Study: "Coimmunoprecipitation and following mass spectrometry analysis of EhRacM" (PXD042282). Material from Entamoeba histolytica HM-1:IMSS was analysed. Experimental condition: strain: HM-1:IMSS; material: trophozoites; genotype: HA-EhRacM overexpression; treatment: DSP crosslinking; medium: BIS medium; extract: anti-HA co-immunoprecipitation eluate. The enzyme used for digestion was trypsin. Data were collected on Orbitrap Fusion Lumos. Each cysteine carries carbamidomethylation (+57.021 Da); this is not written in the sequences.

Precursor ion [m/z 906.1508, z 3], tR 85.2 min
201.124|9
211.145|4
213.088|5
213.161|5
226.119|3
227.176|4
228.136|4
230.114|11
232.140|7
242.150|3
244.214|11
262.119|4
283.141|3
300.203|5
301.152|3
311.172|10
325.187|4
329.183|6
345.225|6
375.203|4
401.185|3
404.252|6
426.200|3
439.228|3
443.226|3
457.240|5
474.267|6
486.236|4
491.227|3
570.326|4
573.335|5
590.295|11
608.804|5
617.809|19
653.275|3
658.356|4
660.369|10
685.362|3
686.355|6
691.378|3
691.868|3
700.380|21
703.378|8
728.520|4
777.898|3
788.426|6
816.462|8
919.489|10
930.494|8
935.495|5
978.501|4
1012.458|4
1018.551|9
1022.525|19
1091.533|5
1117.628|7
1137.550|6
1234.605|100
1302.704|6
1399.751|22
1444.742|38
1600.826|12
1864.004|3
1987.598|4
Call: VTQNFIIGGLTQPLPDSFQSVEIGR (prob. 0.99)
Formula: C122H194N32O38 | Calculated mass: 2715.4232 Da | Cleavages seen: 17 of 24 | Protein match: Geranylgeranyl transferase type-1 subunit beta (EHI_077230, C4M2T2) | Position in protein: 18-42 | Species: Entamoeba histolytica | Measured neutral mass: 2715.431 Da
Fragment annotation:
201.124|9 b2
211.145|4 internal PL
213.088|5 internal PD
213.161|5 none
226.119|3 internal QP
227.176|4 internal II
228.136|4 internal IGG
230.114|11 internal TQ
232.140|7 y2
242.150|3 none
244.214|11 none
262.119|4 internal NF
283.141|3 none
300.203|5 none
301.152|3 none
311.172|10 b3-H2O
325.187|4 none
329.183|6 b3
345.225|6 y3
375.203|4 internal NFI
401.185|3 none
404.252|6 none
426.200|3 b4-NH3
439.228|3 none
443.226|3 b4
457.240|5 y4-NH3
474.267|6 y4
486.236|4 none
491.227|3 internal TQNF
570.326|4 none
573.335|5 y5
590.295|11 b5
608.804|5 y11-H2O++
617.809|19 y11++
653.275|3 none
658.356|4 none
660.369|10 y6
685.362|3 b6-H2O
686.355|6 b6-NH3
691.378|3 none
691.868|3 none
700.380|21 none
703.378|8 b6
728.520|4 none
777.898|3 y14-H2O++
788.426|6 y7
816.462|8 b7
919.489|10 none
930.494|8 none
935.495|5 y8
978.501|4 none
1012.458|4 none
1018.551|9 none
1022.525|19 y9
1091.533|5 none
1117.628|7 none
1137.550|6 y10
1234.605|100 y11
1302.704|6 none
1399.751|22 none
1444.742|38 y13
1600.826|12 none
1864.004|3 none
1987.598|4 none
Probable second peptide in the scan: VLGGSPGQVVDTWLGLSK/2 at m/z 906.99, with b2 213.161, y4 404.252, y8 919.489, y9 1018.551, y10 1117.628, y12 1302.704, y13 1399.751, y16 1600.826